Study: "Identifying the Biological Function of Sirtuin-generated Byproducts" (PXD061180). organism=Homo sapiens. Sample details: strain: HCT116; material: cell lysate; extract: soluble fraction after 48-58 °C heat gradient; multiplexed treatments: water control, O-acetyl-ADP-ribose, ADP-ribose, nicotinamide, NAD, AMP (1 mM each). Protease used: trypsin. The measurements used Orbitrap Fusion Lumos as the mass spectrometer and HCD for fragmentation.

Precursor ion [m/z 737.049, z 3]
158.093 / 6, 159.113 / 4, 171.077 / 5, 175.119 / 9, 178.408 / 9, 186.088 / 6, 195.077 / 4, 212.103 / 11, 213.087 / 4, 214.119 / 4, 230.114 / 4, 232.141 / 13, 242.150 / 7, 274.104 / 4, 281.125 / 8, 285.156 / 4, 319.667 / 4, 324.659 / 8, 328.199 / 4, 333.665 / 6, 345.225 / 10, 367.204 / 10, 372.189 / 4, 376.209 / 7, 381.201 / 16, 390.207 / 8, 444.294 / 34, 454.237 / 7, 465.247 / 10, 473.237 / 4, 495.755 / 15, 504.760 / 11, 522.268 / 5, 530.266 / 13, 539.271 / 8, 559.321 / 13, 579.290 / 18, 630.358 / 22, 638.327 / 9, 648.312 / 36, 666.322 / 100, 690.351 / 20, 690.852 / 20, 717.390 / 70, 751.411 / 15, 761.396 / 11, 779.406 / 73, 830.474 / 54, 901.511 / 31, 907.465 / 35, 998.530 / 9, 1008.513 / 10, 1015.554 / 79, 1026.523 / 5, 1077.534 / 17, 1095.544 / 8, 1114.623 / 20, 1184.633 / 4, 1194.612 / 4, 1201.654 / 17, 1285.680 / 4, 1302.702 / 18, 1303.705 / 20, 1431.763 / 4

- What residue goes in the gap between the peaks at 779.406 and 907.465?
  A gap of 128.059 fits glutamine (Q), residue mass 128.059.

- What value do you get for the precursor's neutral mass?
  Computed: 2208.125 Da. Method: (m/z − 1.00728) × 3.

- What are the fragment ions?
  y1 +R (175.12), y2 +G (232.14), y3 +L (345.23), y4 +V (444.29), y5 +D (559.32), y6 +A (630.36), y7 +S (717.39), y8 +L (830.47), y9 +A (901.51), y10 +N (1015.55), y11 +V (1114.62), y12 +S (1201.65), y13 +T (1302.70), b1 +[TMTpro]-C[Carbamidomethyl] (465.25), b2 +G (522.27), b3 +G (579.29), b4 +S (666.32), b5 +I (779.41), b6 +Q (907.47), b7 +T (1008.51), b8 +S (1095.54), b9 +V (1194.61), y1-NH3 (158.09), y3-NH3 (328.20), y10-NH3 (998.53), y12-NH3 (1184.63), y13-NH3 (1285.68), b4-H2O (648.31), b5-H2O (761.40), b8-H2O (1077.53), a4 (638.33), a5 (751.41), int. NA (186.09), int. QT-H2O (212.10), int. VN (214.12), int. QT (230.11), int. IQ (242.15), int. SAD (274.10), int. VNA (285.16), int. SVNA (372.19), y13 13C (1303.71)

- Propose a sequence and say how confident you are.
  * [TMTpro]-C[Carbamidomethyl]GGSIQTSVNALSADVLGR (prob. 90%)

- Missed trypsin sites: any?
  No missed sites.

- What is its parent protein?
  T-complex protein 1 subunit eta (CCT7, Q99832), residues 326 to 344.